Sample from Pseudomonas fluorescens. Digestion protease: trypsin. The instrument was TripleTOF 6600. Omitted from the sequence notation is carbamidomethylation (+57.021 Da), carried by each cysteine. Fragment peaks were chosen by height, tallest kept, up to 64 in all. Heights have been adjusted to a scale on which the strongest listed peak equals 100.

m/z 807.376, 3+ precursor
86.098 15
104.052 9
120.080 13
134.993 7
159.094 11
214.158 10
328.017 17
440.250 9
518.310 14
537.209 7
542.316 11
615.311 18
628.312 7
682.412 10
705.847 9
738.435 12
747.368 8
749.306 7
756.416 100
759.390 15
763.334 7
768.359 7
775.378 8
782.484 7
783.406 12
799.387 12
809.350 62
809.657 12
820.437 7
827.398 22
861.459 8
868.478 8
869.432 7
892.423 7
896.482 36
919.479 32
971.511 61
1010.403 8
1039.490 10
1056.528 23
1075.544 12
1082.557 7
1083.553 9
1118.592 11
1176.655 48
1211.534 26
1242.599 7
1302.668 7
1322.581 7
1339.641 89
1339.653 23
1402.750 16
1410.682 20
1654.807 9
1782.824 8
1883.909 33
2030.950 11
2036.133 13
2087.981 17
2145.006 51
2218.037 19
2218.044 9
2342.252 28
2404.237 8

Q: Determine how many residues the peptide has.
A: 22 residues in total.

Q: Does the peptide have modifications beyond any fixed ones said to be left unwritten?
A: No modifications to list.

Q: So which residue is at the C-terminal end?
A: R = arginine.

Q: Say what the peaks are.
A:
756.42: y6
919.48: y7
1056.53: y8
1242.60: y10
1339.65: y11
1410.68: y12
705.85: y12^2
827.40: y14^2
1782.82: y15
1883.91: y16
2030.95: y17
2087.98: y18
2145.01: y19
537.21: b6
1010.40: b10
104.05: imm. M
120.08: imm. F
159.09: imm. W

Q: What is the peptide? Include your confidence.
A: SGMGGFTEGWAPGEHYPQVWAR - 0.90

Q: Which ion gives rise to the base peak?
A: That's y6 at m/z 756.416, in other words the last 6 residues (PQVWAR), charge 1+.

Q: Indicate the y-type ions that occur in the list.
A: y6, y7, y8, y10, y11, y12, y14, y15, y16, y17, y18 and y19.

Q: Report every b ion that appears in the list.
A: b6 and b10.